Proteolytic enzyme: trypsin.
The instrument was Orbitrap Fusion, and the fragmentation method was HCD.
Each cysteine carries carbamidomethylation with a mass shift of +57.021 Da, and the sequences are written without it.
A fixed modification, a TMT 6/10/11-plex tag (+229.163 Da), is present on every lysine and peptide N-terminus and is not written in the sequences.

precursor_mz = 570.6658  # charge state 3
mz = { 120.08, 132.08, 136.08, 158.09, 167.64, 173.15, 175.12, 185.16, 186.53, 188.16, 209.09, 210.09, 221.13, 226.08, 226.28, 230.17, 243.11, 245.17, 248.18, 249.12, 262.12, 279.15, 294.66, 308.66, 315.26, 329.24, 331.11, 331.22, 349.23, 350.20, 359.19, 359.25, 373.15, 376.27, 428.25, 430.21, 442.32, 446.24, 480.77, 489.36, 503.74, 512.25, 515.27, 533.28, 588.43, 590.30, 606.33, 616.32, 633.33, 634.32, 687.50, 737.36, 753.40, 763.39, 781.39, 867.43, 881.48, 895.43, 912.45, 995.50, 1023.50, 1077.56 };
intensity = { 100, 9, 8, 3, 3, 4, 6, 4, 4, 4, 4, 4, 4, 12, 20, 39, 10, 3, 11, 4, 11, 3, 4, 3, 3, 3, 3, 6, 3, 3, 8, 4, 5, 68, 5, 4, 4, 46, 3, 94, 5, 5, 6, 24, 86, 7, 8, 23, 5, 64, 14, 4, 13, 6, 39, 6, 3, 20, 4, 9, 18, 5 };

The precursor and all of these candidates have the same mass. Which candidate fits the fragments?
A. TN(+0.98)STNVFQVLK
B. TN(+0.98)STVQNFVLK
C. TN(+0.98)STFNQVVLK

C.

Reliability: 99%
Identified fragments:
* 376.27 = y1
* 489.36 = y2
* 588.43 = y3
* 687.50 = y4
* 331.22 = b1
* 446.24 = b2
* 533.28 = b3
* 634.32 = b4
* 781.39 = b5
* 895.43 = b6
* 1023.50 = b7
* 359.25 = y1-NH3
* 515.27 = b3-H2O
* 616.32 = b4-H2O
* 763.39 = b5-H2O
* 606.33 = a4
* 753.40 = a5
* 995.50 = a7
* 221.13 = internal TF-CO
* 243.11 = internal NQ
* 249.12 = internal TF
* 262.12 = internal FN
* 120.08 = imm(F)
* 230.17 = intact tag